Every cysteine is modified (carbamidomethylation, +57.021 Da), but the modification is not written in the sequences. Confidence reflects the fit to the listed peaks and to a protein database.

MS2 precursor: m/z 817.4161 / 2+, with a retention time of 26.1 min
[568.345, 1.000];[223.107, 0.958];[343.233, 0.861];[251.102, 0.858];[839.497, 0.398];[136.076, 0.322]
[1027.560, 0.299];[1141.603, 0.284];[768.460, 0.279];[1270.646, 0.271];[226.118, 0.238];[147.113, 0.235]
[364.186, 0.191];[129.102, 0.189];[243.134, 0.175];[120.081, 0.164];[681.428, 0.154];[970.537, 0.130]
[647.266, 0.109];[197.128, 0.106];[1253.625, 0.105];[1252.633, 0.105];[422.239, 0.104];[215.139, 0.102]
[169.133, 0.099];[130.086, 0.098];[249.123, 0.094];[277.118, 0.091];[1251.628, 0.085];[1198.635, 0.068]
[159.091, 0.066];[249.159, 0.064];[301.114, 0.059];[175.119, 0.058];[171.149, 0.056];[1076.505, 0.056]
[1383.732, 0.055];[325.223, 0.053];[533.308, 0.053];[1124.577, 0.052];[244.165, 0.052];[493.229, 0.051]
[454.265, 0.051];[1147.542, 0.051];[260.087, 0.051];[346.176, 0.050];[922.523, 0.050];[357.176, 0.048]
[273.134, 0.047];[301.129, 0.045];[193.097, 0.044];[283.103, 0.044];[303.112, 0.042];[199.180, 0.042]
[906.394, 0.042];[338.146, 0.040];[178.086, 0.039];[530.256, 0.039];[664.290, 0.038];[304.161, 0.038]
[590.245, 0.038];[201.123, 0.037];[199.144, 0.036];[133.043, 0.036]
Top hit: SYIENGMASLPQPVK
Match probability: 99%
PTMs: none; Mass error: -0.3 ppm; Intensity explained: 85%; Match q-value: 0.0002; Protein match: Histidine--tRNA ligase (hisS, A3DF35); Position in protein: 89-103; Precursor neutral mass: 1632.818 Da; Residues whose order the peaks leave open: S1-Y2, P11-Q12, P13-V14
Fragment assignments: y1-H2O+ = 129.102, y1-NH3+ = 130.086, Y immonium = 136.076, y1+ = 147.113, int. PV-CO = 169.133, int. PV = 197.128, int. SL = 201.123, int. IE-CO = 215.139, a2+ = 223.107, int. PQ = 226.118, int. IE = 243.134, b2+ = 251.102, int. ENG-H2O = 283.103, int. ENG = 301.114, int. NGM = 303.112, y3-H2O+ = 325.223, y3+ = 343.233, b3-H2O+ = 346.176, int. IEN = 357.176, b3+ = 364.186, int. PQPV = 422.239, y4-NH3+ = 454.265, b4+ = 493.229, y5+ = 568.345, b5-NH3+ = 590.245, b6-NH3+ = 647.266, b6+ = 664.290, y6+ = 681.428, y7+ = 768.460, y8+ = 839.497, y9+ = 970.537, y10+ = 1027.560, y11-NH3+ = 1124.577, y11+ = 1141.603, y12-H2O+ = 1252.633, y12-NH3+ = 1253.625, y12+ = 1270.646, y13+ = 1383.732

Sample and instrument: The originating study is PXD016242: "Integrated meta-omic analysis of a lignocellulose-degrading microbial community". Conditions of this sample: organism: SEM1b microbial consortium (Ruminiclostridium thermocellum, Coprothermobacter proteolyticus, Methanothermobacter thermautotrophicus and others); material: cells from culture; medium: spruce cellulose medium; time: 13 h. Proteolysis was carried out with trypsin. The measurements used Q Exactive as the mass spectrometer and HCD for fragmentation.